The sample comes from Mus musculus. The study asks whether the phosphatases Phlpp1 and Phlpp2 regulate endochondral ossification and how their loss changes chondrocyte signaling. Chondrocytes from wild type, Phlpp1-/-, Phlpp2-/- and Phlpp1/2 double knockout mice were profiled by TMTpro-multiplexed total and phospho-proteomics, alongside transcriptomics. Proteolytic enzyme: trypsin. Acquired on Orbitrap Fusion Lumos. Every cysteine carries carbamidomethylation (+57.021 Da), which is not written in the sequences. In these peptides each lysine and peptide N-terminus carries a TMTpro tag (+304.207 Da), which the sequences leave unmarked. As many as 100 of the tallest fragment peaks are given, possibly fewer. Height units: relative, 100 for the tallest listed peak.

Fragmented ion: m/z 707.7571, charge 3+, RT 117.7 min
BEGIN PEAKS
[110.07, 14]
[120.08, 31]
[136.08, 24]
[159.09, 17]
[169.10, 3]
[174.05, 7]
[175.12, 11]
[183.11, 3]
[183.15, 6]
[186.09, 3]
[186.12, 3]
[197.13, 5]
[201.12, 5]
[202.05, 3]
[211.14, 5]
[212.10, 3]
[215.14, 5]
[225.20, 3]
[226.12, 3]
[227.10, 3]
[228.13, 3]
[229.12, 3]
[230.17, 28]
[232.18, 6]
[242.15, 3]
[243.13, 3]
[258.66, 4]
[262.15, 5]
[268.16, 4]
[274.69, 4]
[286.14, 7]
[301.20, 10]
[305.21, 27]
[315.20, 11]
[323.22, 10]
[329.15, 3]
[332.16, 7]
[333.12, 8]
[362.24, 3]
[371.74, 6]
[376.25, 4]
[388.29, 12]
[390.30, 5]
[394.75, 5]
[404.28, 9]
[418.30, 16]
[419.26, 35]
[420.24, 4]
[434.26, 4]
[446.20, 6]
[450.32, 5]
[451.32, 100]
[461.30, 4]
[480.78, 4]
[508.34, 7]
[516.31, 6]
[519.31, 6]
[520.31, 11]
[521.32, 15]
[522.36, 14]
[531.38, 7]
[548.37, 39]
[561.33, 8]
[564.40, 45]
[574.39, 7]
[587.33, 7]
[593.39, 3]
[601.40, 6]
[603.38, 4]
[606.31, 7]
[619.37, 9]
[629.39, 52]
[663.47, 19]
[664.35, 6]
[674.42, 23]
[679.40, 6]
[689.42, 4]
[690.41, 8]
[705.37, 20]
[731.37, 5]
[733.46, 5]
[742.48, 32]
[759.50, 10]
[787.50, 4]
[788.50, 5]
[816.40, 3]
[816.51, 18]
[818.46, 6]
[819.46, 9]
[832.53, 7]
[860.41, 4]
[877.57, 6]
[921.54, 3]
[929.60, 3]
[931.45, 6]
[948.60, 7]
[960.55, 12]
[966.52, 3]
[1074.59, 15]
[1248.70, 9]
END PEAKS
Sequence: NPILW(diox)NVADVVIK
Chance of being right: 0.90
Modified residues: dioxidation on W5
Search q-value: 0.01
Protein match: Dolichyl-diphosphooligosaccharide--protein glycosyltransferase subunit 2 (Rpn2, Q9DBG6)
Location: 492-504
Taxon: Mus musculus
Measured neutral mass: 2120.249 Da
Order not shown by the fragments: D9-V10
Assignments: 451.32 y1 | 564.40 y2 | 663.47 y3 | 877.57 y5 | 948.60 y6 | 419.26 b1 | 516.31 b2 | 629.39 b3 | 742.48 b4 | 960.55 b5 | 1074.59 b6 | 601.40 a3 | 286.14 internal VAD | 446.20 internal LW(diox)N | 159.09 immonium W | 305.21 whole tag